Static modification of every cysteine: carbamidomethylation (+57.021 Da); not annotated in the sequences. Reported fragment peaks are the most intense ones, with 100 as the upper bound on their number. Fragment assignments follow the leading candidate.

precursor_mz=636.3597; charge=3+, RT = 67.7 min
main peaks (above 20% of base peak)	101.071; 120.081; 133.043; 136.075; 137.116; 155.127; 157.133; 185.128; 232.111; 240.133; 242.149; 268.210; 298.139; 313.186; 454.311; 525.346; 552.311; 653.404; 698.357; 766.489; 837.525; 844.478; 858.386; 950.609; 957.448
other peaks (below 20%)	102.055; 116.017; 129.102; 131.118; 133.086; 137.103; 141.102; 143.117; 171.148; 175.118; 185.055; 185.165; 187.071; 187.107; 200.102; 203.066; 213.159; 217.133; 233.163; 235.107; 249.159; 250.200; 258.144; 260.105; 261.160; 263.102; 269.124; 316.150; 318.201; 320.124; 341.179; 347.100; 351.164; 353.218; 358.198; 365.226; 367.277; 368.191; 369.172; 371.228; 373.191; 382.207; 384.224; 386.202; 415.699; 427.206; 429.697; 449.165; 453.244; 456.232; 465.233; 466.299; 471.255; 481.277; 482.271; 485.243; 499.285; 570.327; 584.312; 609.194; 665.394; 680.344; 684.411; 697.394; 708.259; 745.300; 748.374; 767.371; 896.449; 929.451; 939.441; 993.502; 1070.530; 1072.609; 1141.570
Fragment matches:
y1+ +K[Label:13C(6)15N(2)]: 155.127
y2+ +I: 268.210
y3+ +V: 367.277
y4+ +S: 454.311
y5+ +A: 525.346
y6+ +Q: 653.404
y7+ +L: 766.489
y8+ +A: 837.525
y9+ +I: 950.609
b2+ +LK[Label:13C(6)15N(2)]: 250.200
b3+ +D: 365.226
b6+ +FGE: 698.357
b7+ +C: 858.386
b7++: 429.697
b8+ +V: 957.448
b9+ +I: 1070.530
b10+ +A: 1141.570
y1-H2O+: 137.116
y6-H2O++: 318.201
b6-H2O+: 680.344
b8-H2O+: 939.441
internal ASV-H2O: 240.133
internal ASV: 258.144
internal ALQ: 313.186
internal DFG: 320.124
internal GEC: 347.100
internal ASVI: 371.228
internal CVI: 373.191
internal ALQA: 384.224
internal QASV: 386.202
internal DFGE: 449.165
internal K[Label:13C(6)15N(2)]DFG: 456.232
Imm-Q: 101.071
Imm-E: 102.055
Imm-F: 120.081
Imm-C(cam): 133.043
Candidate: LK[Label:13C(6)15N(2)]DFGECVIALQASVIK[Label:13C(6)15N(2)] (firm)
PTMs: a heavy SILAC label on K2 and a heavy SILAC label on K17
Theoretical neutral mass: 1906.0569 Da
Mass error: +0.2 ppm
Matched intensity: 56%
Backbone bonds with an ion: 13 of 16
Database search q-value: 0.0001
From protein: Tyrosine-protein kinase BAZ1B (BAZ1B, Q9UIG0)
Protein's organism: Homo sapiens
Order not fixed by the main ion series: L1-K2, F4-E6

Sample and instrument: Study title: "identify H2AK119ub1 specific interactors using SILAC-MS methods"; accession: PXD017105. The analysed material came from Homo sapiens. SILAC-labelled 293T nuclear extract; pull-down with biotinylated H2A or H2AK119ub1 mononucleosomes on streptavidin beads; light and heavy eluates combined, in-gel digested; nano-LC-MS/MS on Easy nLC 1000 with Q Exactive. Experimental condition: strain: HEK293T; material: nuclear extract pull-down; extract: mononucleosome pull-down, in-gel digest; bait: H2AK119ub1 mononucleosome and unmodified H2A mononucleosome mixed. Proteins were digested with trypsin. Spectra from Q Exactive, fragmentation method HCD.